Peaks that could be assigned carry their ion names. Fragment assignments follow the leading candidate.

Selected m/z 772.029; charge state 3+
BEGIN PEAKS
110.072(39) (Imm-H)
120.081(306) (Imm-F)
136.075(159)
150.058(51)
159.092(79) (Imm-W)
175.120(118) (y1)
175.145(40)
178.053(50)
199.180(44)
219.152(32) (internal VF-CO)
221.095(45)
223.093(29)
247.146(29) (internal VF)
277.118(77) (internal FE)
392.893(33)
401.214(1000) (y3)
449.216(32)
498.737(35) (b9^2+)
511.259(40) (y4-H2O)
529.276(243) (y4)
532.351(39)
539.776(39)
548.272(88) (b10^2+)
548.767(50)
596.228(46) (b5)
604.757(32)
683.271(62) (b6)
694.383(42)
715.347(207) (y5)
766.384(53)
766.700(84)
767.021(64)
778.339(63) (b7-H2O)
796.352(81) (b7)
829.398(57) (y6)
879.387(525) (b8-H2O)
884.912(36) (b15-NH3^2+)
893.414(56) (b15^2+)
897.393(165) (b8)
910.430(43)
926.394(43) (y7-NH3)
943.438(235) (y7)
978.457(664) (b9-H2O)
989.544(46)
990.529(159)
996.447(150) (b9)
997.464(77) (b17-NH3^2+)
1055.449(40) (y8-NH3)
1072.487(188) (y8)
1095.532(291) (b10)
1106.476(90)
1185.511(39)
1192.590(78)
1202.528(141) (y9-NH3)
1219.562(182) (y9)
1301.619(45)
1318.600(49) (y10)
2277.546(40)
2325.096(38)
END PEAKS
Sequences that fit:
1. DVHEDSLTVVFENNWQPER [0.99]
Theoretical neutral mass: 2313.0662 Da
Bonds covered: 13 of 18
From protein: RNA-binding protein FXR1 (FXR1, P51114)
Species: Homo sapiens
Precursor neutral mass: 2313.065 Da
Order taken from the database: D1-D5, P17-E18

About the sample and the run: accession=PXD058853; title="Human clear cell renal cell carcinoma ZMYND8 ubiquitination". Taxon: Homo sapiens. Digestion was done with trypsin. Spectra from LTQ Orbitrap Elite. Multiply charged fragments may be listed at their singly charged m/z, since the data were charge-deconvoluted.